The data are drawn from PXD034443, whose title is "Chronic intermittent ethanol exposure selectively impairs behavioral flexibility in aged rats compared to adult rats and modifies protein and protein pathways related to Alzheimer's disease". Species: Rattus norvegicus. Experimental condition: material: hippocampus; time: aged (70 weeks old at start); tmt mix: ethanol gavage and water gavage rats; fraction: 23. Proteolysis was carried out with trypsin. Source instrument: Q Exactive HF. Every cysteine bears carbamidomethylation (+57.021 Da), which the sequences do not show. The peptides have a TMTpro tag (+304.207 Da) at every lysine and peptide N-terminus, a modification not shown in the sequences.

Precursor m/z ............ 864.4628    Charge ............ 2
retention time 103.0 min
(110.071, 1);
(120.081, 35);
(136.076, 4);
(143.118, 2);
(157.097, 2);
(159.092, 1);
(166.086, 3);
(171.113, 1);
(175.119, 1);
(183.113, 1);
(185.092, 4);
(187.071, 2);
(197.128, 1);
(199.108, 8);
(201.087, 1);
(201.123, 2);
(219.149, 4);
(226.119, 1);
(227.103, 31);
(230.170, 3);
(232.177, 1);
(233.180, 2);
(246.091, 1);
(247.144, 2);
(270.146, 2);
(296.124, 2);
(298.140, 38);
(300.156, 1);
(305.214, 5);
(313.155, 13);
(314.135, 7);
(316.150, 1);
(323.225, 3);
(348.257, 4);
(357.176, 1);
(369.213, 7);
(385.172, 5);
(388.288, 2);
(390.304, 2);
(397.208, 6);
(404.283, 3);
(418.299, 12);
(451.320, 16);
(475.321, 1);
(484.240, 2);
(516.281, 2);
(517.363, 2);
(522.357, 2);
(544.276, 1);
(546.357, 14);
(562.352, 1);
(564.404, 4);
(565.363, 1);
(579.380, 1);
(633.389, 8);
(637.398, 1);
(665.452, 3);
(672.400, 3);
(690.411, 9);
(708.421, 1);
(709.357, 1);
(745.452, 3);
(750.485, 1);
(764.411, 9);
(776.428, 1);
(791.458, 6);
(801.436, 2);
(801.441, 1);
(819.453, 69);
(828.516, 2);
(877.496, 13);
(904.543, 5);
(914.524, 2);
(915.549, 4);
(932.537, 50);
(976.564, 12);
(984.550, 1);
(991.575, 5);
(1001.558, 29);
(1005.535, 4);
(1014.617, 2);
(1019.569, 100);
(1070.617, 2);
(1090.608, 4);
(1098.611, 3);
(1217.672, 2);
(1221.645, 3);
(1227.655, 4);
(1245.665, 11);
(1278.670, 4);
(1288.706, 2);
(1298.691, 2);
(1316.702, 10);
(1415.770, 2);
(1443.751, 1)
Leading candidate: LQSGELSPEAVFF
Estimated confidence: secure
Modifications: only the fixed ones
Monoisotopic mass: 1726.9102 Da
Intensity explained: 78%
Cleavages seen: 11 of 12
Stretches of unproven order: P8-E9
Fragment ions:
* 166.086 = y1+
* 313.155 = y2+
* 709.357 = y6+
* 418.299 = b1+
* 546.357 = b2+
* 633.389 = b3+
* 690.411 = b4+
* 819.453 = b5+
* 932.537 = b6+
* 1019.569 = b7+
* 1245.665 = b9+
* 1316.702 = b10+
* 1415.770 = b11+
* 672.400 = b4-H2O+
* 801.441 = b5-H2O+
* 914.524 = b6-H2O+
* 1001.558 = b7-H2O+
* 1098.611 = b8-H2O+
* 1227.655 = b9-H2O+
* 1298.691 = b10-H2O+
* 390.304 = a1+
* 791.458 = a5+
* 904.543 = a6+
* 991.575 = a7+
* 1217.672 = a9+
* 1288.706 = a10+
* 143.118 = int AV-CO
* 157.097 = int SP-CO
* 171.113 = int AV
* 183.113 = int LS-H2O
* 185.092 = int SP
* 187.071 = int GE
* 199.108 = int PE-CO
* 201.087 = int EA
* 201.123 = int LS
* 219.149 = int VF-CO
* 227.103 = int PE
* 247.144 = int VF
* 296.124 = int SPE-H2O
* 298.140 = int PEA
* 300.156 = int GEL
* 314.135 = int SPE
* 385.172 = int SPEA
* 397.208 = int PEAV
* 544.276 = int PEAVF
* 120.081 = immonium F
* 305.214 = tag ion